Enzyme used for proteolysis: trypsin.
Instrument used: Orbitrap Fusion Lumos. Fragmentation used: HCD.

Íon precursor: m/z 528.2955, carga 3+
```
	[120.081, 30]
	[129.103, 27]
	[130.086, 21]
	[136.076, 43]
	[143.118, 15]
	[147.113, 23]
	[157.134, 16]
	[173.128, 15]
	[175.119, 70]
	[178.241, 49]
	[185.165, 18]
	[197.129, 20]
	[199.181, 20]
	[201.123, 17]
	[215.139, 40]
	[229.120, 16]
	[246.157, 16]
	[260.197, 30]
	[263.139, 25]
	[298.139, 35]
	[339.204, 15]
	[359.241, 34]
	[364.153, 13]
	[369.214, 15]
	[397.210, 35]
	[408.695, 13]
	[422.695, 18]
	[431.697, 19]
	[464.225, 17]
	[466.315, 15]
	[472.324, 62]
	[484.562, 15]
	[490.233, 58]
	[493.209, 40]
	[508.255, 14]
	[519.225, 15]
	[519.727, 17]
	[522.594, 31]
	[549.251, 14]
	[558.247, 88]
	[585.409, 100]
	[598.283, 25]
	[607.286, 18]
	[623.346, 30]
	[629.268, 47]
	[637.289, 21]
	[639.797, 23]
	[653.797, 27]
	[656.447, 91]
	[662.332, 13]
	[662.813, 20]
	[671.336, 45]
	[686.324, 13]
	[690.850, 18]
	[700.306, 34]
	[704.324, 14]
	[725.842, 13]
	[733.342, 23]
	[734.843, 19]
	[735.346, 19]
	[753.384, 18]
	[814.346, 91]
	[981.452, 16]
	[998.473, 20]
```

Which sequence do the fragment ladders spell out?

The precursor ion (m/z 528.2955, charge 3+) has a neutral mass of 1581.865 Da.

y series from the C-terminal end, starting value H2O + H+ (19.018):
y1 175.119: +156.101 = R
y2 246.157: +71.038 = A
y3 359.241: +113.084 = L/I
y4 472.324: +113.083 = L/I
y5 585.409: +113.085 = L/I
y6 656.447: +71.038 = A
Taking the last y ion from MH+ leaves 926.42 = unidentified residues

b series, read from the N-terminus, beginning at a proton (1.007):
b(n) 629.268: +628.261 = unidentified residues
b(n) 700.306: +71.038 = A
b(n) 814.346: +114.040 = N
b(n) 998.473: +184.127 = a gap that could be A + L/I

Joining the ladders at b 814.346 and y 656.447: 113.09 = L/I

Putting the steps together: {628.261}ANLALLLAR. This is not a full sequence. L stands for leucine or isoleucine, which have the same mass.

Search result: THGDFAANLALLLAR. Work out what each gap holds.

628.261: THGDFA, 628.261 by calculation
The whole peptide comes to 1581.863 Da, against 1581.865 measured.

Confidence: high
Marked peaks: 120.081 (Imm-F), 175.119 (y1), 246.157 (y2), 359.241 (y3), 464.225 (b9^2), 472.324 (y4), 585.409 (y5), 629.268 (b6), 656.447 (y6), 700.306 (b7), 814.346 (b8), 981.452 (b10-17), 998.473 (b10)